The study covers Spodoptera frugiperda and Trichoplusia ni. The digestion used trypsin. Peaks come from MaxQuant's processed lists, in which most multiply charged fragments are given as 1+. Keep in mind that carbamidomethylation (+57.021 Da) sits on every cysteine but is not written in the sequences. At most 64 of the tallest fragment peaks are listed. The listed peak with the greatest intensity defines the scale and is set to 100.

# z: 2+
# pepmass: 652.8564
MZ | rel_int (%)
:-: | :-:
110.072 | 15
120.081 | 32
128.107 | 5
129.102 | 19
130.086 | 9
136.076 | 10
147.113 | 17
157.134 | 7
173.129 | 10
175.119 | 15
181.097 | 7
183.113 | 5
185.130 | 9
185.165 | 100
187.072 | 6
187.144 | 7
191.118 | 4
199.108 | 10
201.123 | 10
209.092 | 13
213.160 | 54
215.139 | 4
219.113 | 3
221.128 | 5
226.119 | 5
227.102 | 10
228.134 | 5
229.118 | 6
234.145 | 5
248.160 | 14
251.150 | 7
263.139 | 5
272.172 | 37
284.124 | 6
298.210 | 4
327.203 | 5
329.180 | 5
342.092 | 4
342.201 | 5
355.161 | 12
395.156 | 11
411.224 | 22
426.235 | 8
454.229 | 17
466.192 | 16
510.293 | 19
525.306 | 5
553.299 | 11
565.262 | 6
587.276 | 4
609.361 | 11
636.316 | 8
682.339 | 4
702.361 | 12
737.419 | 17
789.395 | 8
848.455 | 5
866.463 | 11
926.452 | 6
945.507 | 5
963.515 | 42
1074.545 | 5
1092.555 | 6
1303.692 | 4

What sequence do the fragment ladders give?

The precursor, m/z 652.8564 with charge state 2+, has neutral mass 1303.698 Da.

In the y series, reading runs from the C-terminus and begins at water plus a proton (19.018):
y1 147.113: +128.095 = K
y2 248.160: +101.047 = T
y3 411.224: +163.064 = Y
y4 510.293: +99.069 = V
y5 609.361: +99.068 = V
y? 737.419: +128.058 = tentatively Q, or A + G, order unknown
y? 866.463: +129.044 = E
y? 963.515: +97.052 = P
y? 1092.555: +129.040 = E
End of the y ladder to MH+: 212.15 = tentatively L/I + V, order unknown

b-ion series, N-terminus onward, starting at 1.007 (a proton):
b2 213.160: +212.153 = tentatively L/I + V, order unknown
b3 342.201: +129.041 = E

Putting the steps together: [gap 212.153]EPE[gap 128.058]VVYTK. This is not a full sequence.

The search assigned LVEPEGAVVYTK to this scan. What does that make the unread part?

LV weighs 212.152, for the gap of 212.153.
GA weighs 128.059, for the gap of 128.058.
The whole peptide comes to 1303.702 Da, against 1303.698 measured.

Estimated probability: 99%
Peak labels: y1-18 = 129.102, y1-17 = 130.086, imm(Y) = 136.076, y1 = 147.113, a2 = 185.165, int(EG) = 187.072, int(EP-28) = 199.108, int(VE-28) = 201.123, int(EP-18) = 209.092, b2 = 213.160, int(EP) = 227.102, int(GAV) = 228.134, int(VE) = 229.118, y2 = 248.160, int(VY) = 263.139, int(PEG) = 284.124, int(GAVV) = 327.203, b3 = 342.201, int(PEGA) = 355.161, y3 = 411.224, int(PEGAV) = 454.229, y4 = 510.293, int(PEGAVV) = 553.299, y5 = 609.361, y7 = 737.419, y8-18 = 848.455, y8 = 866.463, y9-18 = 945.507, y9 = 963.515, y10-18 = 1074.545, y10 = 1092.555